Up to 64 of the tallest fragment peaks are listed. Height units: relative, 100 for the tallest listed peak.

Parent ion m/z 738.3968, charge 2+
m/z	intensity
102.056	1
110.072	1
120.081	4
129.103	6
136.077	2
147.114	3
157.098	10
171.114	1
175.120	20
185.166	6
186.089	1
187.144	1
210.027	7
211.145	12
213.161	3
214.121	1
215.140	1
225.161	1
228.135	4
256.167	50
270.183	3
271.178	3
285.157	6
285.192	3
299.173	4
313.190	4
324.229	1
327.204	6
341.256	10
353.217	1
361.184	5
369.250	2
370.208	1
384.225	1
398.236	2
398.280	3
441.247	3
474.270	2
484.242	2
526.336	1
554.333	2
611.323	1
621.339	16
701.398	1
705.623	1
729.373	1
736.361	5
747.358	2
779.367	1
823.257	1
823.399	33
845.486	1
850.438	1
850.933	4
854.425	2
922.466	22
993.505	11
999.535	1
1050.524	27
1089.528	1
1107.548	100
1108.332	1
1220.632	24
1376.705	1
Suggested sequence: VGVIGGAVSDFIADR 99%
Modified residues: none; Mass error: +0.7 ppm; Explained intensity: 84%; Precursor neutral mass: 1474.779 Da
Matched peaks:
- y1, 175.120
- y3, 361.184
- y4, 474.270
- y5, 621.339
- y6, 736.361
- y7, 823.399
- y8, 922.466
- y9, 993.505
- y10, 1050.524
- y11, 1107.548
- y12, 1220.632
- b2, 157.098
- b3, 256.167
- b4, 369.250
- b7, 554.333
- y11-18, 1089.528
- a2, 129.103
- a4, 341.256
- a7, 526.336
- int IG, 171.114
- int VI-28, 185.166
- int GGA, 186.089
- int VI, 213.161
- int IGG, 228.135
- int GVI, 270.183
- int GGAV, 285.157
- int IGGA, 299.173
- int GVIG, 327.204
- immonium F, 120.081

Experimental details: Proteolysis was carried out with trypsin. The data come from Q Exactive.